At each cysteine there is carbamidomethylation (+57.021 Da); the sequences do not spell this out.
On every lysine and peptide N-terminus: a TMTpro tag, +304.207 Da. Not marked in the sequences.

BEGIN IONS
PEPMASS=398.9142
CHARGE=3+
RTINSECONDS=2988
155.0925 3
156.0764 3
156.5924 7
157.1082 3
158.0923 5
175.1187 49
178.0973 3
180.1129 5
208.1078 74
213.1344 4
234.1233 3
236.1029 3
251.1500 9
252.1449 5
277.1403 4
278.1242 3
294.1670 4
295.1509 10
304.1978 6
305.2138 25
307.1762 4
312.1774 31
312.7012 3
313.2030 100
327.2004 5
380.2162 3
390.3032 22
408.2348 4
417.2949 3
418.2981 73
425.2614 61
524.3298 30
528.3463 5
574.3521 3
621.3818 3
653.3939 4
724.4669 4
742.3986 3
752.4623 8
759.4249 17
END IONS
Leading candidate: LSS[-18.0106]PVLHR, weak, 45% / LS[-18.0106]SPVLHR, weak, 45%
Too few site-determining ions to place the modification firmly.
Protein: Drebrin (DBN1, Q16643)
Location: 140-147
Taxon: Homo sapiens
Ions assigned (first sequence): y2^2+ (156.59), y1-H2O (157.11), y1-NH3 (158.09), y1 (175.12), y3^2+ (213.13), internal LH (251.15), y2-H2O (294.17), y2-NH3 (295.15), whole tag (305.21), y2 (312.18), y7-H2O^2+ (380.22), a1 (390.30), y3-NH3 (408.23), b1 (418.30), y3 (425.26), y4 (524.33), b3 (574.35), y5 (621.38), b4-H2O (653.39), b5-H2O (752.46), y7-H2O (759.42)

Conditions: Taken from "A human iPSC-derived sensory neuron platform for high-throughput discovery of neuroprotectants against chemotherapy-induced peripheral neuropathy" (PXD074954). Organism: Homo sapiens. Sample conditions: run type: fraction series; extract: Fe-NTA phosphopeptide enrichment; fraction: 10. Enzyme: trypsin. Instrument: Orbitrap Ascend, HCD.